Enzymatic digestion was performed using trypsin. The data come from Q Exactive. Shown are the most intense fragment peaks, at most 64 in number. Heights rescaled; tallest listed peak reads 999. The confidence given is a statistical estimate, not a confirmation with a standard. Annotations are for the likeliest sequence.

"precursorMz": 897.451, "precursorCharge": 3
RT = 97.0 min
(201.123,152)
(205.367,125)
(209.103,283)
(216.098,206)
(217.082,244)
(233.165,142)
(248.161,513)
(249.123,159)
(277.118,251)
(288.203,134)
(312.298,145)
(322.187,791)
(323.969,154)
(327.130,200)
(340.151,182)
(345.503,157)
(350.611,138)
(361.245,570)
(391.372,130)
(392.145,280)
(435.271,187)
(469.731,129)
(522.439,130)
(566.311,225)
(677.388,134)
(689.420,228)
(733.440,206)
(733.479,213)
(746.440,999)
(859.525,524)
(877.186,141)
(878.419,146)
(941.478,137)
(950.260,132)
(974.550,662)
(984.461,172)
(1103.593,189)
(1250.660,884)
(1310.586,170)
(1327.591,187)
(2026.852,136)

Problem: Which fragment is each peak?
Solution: 248.16 y2 | 361.25 y3 | 689.42 y6 | 746.44 y7 | 859.53 y8 | 974.55 y9 | 1103.59 y10 | 1250.66 y11 | 209.10 b2 | 322.19 b3 | 435.27 b4 | 566.31 b5 | 1327.59 b12 | 878.42 b8-H2O | 216.10 internal SQ | 217.08 internal SE | 249.12 internal FE-CO | 277.12 internal FE | 392.15 internal FED

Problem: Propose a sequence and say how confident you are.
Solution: AHLLMNSESQDTIFEDIGSQILTK
Assignment confidence: 0.99

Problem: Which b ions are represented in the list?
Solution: b2, b3, b4, b5 and b12.

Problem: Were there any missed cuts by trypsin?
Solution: None present.